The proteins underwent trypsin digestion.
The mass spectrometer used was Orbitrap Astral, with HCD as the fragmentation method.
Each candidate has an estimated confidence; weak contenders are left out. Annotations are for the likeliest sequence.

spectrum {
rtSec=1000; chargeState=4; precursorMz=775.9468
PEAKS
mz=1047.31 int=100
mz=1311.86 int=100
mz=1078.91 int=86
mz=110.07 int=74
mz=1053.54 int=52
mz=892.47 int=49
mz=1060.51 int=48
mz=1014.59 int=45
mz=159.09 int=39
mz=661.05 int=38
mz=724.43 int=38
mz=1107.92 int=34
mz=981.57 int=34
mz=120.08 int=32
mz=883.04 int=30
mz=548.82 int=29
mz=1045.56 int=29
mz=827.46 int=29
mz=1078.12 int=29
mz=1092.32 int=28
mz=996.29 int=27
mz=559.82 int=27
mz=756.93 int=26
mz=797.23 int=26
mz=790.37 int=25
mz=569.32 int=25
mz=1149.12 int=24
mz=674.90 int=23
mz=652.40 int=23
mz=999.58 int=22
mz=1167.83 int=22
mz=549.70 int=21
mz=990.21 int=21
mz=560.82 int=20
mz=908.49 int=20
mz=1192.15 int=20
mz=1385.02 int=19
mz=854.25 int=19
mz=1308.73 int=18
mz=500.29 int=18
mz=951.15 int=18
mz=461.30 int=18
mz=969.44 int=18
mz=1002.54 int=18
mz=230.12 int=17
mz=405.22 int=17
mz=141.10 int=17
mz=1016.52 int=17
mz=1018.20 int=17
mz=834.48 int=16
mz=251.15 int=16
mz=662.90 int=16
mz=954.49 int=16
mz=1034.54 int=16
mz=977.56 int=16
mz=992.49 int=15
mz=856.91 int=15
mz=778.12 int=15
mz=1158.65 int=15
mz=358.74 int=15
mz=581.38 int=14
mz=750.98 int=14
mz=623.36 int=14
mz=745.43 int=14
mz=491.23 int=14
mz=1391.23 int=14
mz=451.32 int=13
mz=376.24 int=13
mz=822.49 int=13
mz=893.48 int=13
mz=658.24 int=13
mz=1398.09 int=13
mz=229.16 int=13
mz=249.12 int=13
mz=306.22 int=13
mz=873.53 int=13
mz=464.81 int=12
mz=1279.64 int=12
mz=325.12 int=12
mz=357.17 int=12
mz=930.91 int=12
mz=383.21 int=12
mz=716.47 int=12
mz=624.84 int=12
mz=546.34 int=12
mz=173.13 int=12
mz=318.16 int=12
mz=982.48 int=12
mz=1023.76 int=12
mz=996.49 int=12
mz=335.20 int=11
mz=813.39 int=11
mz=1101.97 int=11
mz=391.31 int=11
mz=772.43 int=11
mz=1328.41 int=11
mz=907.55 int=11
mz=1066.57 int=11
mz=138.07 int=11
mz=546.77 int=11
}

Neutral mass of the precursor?
3099.758 Da, which is the difference m/z − 1.00728 multiplied by 4.

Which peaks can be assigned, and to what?
* 110.07 = Imm-H
* 120.08 = Imm-F
* 159.09 = Imm-W
* 383.21 = int(PVW)
* 451.32 = y1
* 559.82 = b7-H2O 2+
* 652.40 = b3
* 674.90 = b9 2+
* 724.43 = b10 2+
* 745.43 = y3
* 822.49 = b12 2+
* 827.46 = y10 2+
* 908.49 = y4
* 981.57 = b6-H2O
* 999.58 = b6
* 1045.56 = y5
* 1158.65 = y6

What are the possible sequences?
[TMTpro]-SIFVFTHVLVPVWIIHYYMK[TMTpro]
Probability correct: 99%